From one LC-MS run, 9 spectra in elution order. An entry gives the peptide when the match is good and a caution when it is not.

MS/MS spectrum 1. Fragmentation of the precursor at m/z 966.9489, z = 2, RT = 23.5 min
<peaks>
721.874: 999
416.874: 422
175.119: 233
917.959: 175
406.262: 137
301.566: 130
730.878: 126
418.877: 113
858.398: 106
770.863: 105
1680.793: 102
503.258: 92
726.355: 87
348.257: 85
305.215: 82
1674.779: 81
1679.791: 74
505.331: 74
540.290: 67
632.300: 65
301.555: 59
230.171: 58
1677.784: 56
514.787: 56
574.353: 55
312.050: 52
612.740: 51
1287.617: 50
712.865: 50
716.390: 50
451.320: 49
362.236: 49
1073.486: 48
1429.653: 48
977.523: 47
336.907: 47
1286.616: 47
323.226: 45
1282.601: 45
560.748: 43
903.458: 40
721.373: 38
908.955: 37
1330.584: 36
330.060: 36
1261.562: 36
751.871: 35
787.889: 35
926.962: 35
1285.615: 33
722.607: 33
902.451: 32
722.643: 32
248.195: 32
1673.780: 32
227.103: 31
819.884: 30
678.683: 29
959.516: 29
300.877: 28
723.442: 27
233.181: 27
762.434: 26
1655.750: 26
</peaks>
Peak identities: 175.119 is y1+, 503.258 is y4+, 632.300 is y5+, 858.398 is y7+, 1073.486 is y9+, 1261.562 is y11+, 406.262 is b1+, 505.331 is b2+, 1330.584 is y12-H3PO4+, 1429.653 is y13-H3PO4+, 574.353 is b3-H3PO4+, 762.434 is b5-H3PO4+, 977.523 is b7-H3PO4+, 917.959 is precursor-H3PO4++, 305.215 is tag ion
Likeliest peptide: [TMTpro]-TVS[Phospho]TSSQPEENVDR - good, 95%
Monoisotopic mass: 1931.8798 Da
Bonds covered: 8 of 13
Species: Mus musculus
Order not shown by the fragments: T4-S5, S6-Q7, P8-E9, N11-D13

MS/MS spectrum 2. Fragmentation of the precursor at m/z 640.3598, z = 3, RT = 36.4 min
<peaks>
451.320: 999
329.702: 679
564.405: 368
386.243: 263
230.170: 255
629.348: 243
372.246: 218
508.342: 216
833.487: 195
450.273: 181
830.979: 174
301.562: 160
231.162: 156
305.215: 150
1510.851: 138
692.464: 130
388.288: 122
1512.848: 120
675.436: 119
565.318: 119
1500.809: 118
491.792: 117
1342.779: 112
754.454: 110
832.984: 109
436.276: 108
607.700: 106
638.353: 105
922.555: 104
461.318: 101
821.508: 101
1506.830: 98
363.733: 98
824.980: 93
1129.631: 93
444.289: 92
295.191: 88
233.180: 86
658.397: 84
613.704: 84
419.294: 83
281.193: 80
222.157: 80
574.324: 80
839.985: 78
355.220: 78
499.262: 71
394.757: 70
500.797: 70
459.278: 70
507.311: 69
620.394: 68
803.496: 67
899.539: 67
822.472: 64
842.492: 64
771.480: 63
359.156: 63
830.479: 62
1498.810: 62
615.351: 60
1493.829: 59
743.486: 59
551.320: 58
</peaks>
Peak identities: 451.320 is y1+, 564.405 is y2+, 692.464 is y3+, 821.508 is y4+, 922.555 is y5+, 461.318 is b1+, 231.162 is b1++, 295.191 is b2++, 499.262 is b5++, 675.436 is y3-NH3+, 803.496 is y4-H2O+, 658.397 is b3-H3PO4+, 329.702 is b3-H3PO4++, 771.480 is b4-H3PO4+, 386.243 is b4-H3PO4++, 899.539 is b5-H3PO4+, 450.273 is b5-H3PO4++, 500.797 is b6-H3PO4++, 1129.631 is b7-H3PO4+, 565.318 is b7-H3PO4++, 629.348 is b8-H3PO4++, 607.700 is precursor-H3PO4+++, 359.156 is QTE internal, 305.215 is tag ion
Likeliest peptide: [TMTpro]-RQS[Phospho]LQTEQIK[TMTpro] - firm, 99%
Monoisotopic mass: 1918.0534 Da
Bonds covered: 7 of 9
Species: Mus musculus
Order not shown by the fragments: S3-Q5

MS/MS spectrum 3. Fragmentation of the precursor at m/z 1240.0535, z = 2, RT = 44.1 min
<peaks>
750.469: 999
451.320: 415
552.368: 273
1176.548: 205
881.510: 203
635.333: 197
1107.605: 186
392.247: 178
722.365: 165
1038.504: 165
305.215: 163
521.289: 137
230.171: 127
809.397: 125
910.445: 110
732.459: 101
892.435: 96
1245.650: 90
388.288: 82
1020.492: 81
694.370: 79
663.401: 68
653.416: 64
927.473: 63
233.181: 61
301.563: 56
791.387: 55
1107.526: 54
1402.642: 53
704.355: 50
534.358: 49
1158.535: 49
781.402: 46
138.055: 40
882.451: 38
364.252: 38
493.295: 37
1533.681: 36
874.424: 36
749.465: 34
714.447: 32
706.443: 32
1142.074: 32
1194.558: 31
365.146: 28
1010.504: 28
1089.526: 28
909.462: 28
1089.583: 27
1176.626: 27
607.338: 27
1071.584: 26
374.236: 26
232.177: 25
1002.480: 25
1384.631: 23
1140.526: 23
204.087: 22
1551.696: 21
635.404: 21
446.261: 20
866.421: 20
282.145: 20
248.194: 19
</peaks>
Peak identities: 451.320 is y1+, 552.368 is y2+, 653.416 is y3+, 750.469 is y4+, 881.510 is y5+, 1107.605 is y7+, 392.247 is b1+, 521.289 is b2+, 635.333 is b3+, 722.365 is b4+, 809.397 is b5+, 910.445 is b6+, 1038.504 is b7+, 534.358 is y2-H2O+, 635.404 is y3-H2O+, 732.459 is y4-H2O+, 1176.626 is y8-H3PO4+, 704.355 is b4-H2O+, 791.387 is b5-H2O+, 892.435 is b6-H2O+, 1020.492 is b7-H2O+, 1107.526 is b8-H3PO4+, 364.252 is a1+, 493.295 is a2+, 607.338 is a3+, 694.370 is a4+, 781.402 is a5+, 882.451 is a6+, 1010.504 is a7+, 305.215 is tag ion
Likeliest peptide: [TMTpro]-SENSSTQS[Phospho]S[Phospho]PEMPTTK[TMTpro] - firm, 99%
Monoisotopic mass: 2478.0884 Da
Bonds covered: 13 of 15
Species: Mus musculus
Order not shown by the fragments: P10-E11

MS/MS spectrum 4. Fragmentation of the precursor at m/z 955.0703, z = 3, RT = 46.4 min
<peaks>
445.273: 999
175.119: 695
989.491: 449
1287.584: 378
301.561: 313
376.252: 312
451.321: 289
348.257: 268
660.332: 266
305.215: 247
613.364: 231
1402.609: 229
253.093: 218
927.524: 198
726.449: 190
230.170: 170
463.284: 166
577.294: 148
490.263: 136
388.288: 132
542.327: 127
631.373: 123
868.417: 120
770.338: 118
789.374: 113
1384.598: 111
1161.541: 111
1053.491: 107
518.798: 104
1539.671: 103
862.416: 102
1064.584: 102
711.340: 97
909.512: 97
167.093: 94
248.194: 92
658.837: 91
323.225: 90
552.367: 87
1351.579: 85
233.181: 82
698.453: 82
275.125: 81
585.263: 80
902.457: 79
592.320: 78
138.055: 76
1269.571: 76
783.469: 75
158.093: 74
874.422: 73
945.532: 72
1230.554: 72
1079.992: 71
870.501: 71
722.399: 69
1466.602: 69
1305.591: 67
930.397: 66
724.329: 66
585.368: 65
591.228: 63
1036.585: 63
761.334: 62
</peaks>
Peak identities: 175.119 is y1+, 490.263 is y4+, 577.294 is y5+, 724.329 is y6+, 1053.491 is y9+, 376.252 is b1+, 711.340 is b4+, 158.093 is y1-NH3+, 660.332 is y6-CH4SO+, 789.374 is y7-CH4SO+, 902.457 is y8-CH4SO+, 989.491 is y9-CH4SO+, 1161.541 is y11-CH4SO+, 1351.579 is y13-H3PO4+, 1466.602 is y14-H3PO4+, 445.273 is b2-H3PO4+, 542.327 is b3-H3PO4+, 613.364 is b4-H3PO4+, 726.449 is b5-H3PO4+, 783.469 is b6-H3PO4+, 870.501 is b7-H3PO4+, 927.524 is b8-H3PO4+, 1064.584 is b9-H3PO4+, 658.837 is b11-H3PO4++, 348.257 is a1+, 253.093 is HD internal, 275.125 is HH internal, 305.215 is tag ion
Likeliest peptide: [TMTpro]-AS[Phospho]PALGSGHHDGS[Phospho]GDSLEM[Oxidation]SSLDR - good, 95%
Monoisotopic mass: 2862.1853 Da
Bonds covered: 7 of 23
Order not shown by the fragments: S2-A4, L5-D15, S16-E18, S21-D23

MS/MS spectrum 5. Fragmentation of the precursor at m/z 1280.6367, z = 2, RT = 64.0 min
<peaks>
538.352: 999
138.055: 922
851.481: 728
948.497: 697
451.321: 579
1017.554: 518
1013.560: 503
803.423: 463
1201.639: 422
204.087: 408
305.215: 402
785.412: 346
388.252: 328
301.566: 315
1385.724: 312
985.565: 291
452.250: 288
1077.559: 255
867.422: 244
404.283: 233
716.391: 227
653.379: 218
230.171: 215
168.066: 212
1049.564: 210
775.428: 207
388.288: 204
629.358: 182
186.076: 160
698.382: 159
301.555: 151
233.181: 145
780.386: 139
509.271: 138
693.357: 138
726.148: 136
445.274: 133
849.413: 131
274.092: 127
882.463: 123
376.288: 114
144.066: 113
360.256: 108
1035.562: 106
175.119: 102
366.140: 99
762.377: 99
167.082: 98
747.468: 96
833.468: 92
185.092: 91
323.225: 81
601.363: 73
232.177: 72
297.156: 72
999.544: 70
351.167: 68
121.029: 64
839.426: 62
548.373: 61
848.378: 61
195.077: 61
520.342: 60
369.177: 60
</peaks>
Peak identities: 451.321 is y1+, 538.352 is y2+, 653.379 is y3+, 851.481 is y5+, 452.250 is b1+, 509.271 is b2+, 693.357 is b4+, 780.386 is b5+, 867.422 is b6+, 1077.559 is b8+, 520.342 is y2-H2O+, 833.468 is y5-H2O+, 1017.554 is y7-H3PO4+, 1201.639 is y9-H3PO4+, 1385.724 is y11-H3PO4+, 445.274 is b2-CH4SO+, 629.358 is b4-CH4SO+, 716.391 is b5-CH4SO+, 762.377 is b5-H2O+, 803.423 is b6-CH4SO+, 849.413 is b6-H2O+, 1013.560 is b8-CH4SO+, 839.426 is a6+, 1049.564 is a8+, 369.177 is PSPS internal, 305.215 is tag ion
Likeliest peptide: [TMTpro]-M[Oxidation]GPSSSPIPSPSPS[Phospho]PTDSK[TMTpro] - fair, 65%; or [TMTpro]-M[Oxidation]GPSSSPIPSPS[Phospho]PSPTDSK[TMTpro] - speculative, 30%
Too few site-determining ions to place the modification firmly.
Species: Mus musculus

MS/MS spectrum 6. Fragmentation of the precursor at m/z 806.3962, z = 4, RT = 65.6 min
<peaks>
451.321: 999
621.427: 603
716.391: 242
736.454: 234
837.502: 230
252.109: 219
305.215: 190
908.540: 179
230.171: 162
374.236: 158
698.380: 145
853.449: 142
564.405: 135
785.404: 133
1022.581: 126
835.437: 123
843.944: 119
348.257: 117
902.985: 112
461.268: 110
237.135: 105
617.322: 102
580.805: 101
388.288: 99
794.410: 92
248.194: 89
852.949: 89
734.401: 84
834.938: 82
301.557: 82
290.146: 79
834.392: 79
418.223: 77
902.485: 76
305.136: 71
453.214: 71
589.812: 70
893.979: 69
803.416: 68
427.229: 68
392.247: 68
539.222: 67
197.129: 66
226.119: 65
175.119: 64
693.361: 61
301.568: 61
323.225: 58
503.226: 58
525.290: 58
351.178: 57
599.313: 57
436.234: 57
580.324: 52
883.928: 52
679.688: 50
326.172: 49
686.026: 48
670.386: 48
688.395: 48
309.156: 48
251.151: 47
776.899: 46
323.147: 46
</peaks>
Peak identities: 451.321 is y1+, 564.405 is y2+, 621.427 is y3+, 736.454 is y4+, 837.502 is y5+, 908.540 is y6+, 1022.581 is y7+, 580.324 is y8++, 392.247 is b1+, 670.386 is y10-H2O++, 461.268 is b2-H2O+, 734.401 is b5-H3PO4+, 436.234 is b6-H3PO4++, 323.147 is HNA internal, 351.178 is VHN internal, 305.215 is tag ion
Likeliest peptide: [TMTpro]-SSSS[Phospho]VHLM[Oxidation]EPQT[Phospho]TVVHNATDGIK[TMTpro] - speculative, 15%; or [TMTpro]-SSSS[Phospho]VHLM[Oxidation]EPQTT[Phospho]VVHNATDGIK[TMTpro] - speculative, 15%; or [TMTpro]-SS[Phospho]SSVHLM[Oxidation]EPQT[Phospho]TVVHNATDGIK[TMTpro] - speculative, 10%; or [TMTpro]-SS[Phospho]SSVHLM[Oxidation]EPQTT[Phospho]VVHNATDGIK[TMTpro] - speculative, 10%
Too few site-determining ions to place the modification firmly.

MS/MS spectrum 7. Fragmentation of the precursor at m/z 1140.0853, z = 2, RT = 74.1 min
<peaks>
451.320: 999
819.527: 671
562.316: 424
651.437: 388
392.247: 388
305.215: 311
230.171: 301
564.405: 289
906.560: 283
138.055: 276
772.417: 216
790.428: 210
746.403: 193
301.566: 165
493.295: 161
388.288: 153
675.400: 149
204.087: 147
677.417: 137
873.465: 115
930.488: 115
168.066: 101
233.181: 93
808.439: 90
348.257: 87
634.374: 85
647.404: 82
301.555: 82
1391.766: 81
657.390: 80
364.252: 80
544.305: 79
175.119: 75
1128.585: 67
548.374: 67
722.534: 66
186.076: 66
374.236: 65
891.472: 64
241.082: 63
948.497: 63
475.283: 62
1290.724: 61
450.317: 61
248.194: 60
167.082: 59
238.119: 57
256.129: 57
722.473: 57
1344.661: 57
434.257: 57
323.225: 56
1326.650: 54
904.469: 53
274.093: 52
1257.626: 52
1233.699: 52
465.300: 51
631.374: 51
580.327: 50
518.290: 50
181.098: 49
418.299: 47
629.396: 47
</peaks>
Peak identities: 451.320 is y1+, 564.405 is y2+, 651.437 is y3+, 722.473 is y4+, 819.527 is y5+, 906.560 is y6+, 1233.699 is y9+, 1290.724 is y10+, 392.247 is b1+, 493.295 is b2+, 580.327 is b3+, 808.439 is b5+, 475.283 is b2-H2O+, 562.316 is b3-H2O+, 675.400 is b4-H2O+, 790.428 is b5-H2O+, 891.472 is b6-H3PO4+, 948.497 is b7-H3PO4+, 364.252 is a1+, 465.300 is a2+, 238.119 is GPT-H2O internal, 256.129 is GPT internal, 305.215 is tag ion
Likeliest peptide: [TMTpro]-STSIDT[Phospho]GPTESPASLK[TMTpro] - fair, 65%; or [TMTpro]-STS[Phospho]IDTGPTESPASLK[TMTpro] - speculative, 30%
Too few site-determining ions to place the modification firmly.
Species: Mus musculus

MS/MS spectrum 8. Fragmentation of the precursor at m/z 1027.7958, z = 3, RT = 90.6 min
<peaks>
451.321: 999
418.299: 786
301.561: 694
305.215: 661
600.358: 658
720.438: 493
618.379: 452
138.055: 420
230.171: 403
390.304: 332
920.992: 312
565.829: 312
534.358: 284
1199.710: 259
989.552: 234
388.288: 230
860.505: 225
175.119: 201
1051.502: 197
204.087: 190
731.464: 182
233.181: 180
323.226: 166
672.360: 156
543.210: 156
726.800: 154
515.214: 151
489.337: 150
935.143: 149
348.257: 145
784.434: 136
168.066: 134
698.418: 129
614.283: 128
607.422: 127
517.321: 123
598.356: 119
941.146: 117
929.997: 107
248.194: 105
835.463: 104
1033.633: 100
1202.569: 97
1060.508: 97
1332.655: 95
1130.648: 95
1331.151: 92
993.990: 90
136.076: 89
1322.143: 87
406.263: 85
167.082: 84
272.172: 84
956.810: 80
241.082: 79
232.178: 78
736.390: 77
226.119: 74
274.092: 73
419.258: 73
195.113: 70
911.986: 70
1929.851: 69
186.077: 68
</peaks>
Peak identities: 451.321 is y1+, 598.356 is y2+, 784.434 is y3+, 418.299 is b1+, 489.337 is b2+, 618.379 is b3+, 731.464 is b4+, 860.505 is b5+, 989.552 is b6+, 534.358 is y2-CH4SO+, 720.438 is y3-CH4SO+, 835.463 is y4-CH4SO+, 672.360 is b9-H3PO4++, 736.390 is b10-H3PO4++, 390.304 is a1+, 305.215 is tag ion
Likeliest peptide: [TMTpro]-IAELEEERS[Phospho]QGSTSNS[Phospho]DWM[Oxidation]K[TMTpro] - speculative, 35%; or [TMTpro]-IAELEEERS[Phospho]QGSTS[Phospho]NSDWM[Oxidation]K[TMTpro] - speculative, 25%; or [TMTpro]-IAELEEERS[Phospho]QGST[Phospho]SNSDWM[Oxidation]K[TMTpro] - speculative, 15%; or [TMTpro]-IAELEEERS[Phospho]QGS[Phospho]TSNSDWM[Oxidation]K[TMTpro] - speculative, 15%
Too few site-determining ions to place the modification firmly.
Species: Mus musculus

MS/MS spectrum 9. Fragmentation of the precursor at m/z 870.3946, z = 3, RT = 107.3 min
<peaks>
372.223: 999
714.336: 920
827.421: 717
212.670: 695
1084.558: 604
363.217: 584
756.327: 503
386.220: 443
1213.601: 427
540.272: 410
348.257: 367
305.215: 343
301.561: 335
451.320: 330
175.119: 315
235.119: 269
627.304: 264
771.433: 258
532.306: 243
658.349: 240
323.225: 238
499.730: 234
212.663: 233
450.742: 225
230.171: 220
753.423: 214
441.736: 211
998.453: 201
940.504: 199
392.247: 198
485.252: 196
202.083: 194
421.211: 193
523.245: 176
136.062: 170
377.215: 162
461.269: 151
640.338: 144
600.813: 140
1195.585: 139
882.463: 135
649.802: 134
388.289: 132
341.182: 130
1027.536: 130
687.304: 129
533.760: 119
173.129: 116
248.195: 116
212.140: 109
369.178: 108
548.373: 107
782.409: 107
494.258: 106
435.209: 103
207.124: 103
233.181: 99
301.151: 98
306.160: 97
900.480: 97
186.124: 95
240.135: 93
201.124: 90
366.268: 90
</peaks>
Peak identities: 175.119 is y1+, 306.160 is y2+, 540.272 is y4+, 627.304 is y5+, 714.336 is y6+, 827.421 is y7+, 940.504 is y8+, 1027.536 is y9+, 1084.558 is y10+, 1213.601 is y11+, 392.247 is b1+, 687.304 is b4+, 523.245 is y4-NH3+, 1195.585 is y11-H2O+, 461.269 is b2-H3PO4+, 532.306 is b3-H3PO4+, 756.327 is b5-H3PO4+, 998.453 is b7-H3PO4+, 301.151 is SNV internal, 305.215 is tag ion
Likeliest peptide: [TMTpro]-SS[Phospho]AGS[Phospho]LESNVEGSIISSPHMR - good, 95%
Monoisotopic mass: 2608.1566 Da
Bonds covered: 12 of 20
Species: Mus musculus
Order not shown by the fragments: S2-G4, S5-V10, P18-H19

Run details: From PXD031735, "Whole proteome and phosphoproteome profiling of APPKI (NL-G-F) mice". Sampled organism(s): Mus musculus. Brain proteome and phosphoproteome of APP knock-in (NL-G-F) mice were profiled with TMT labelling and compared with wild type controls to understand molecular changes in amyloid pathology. Conditions of this sample: material: brain. The peptides come from proteins digested with trypsin. Acquisition: HCD on Q Exactive HF.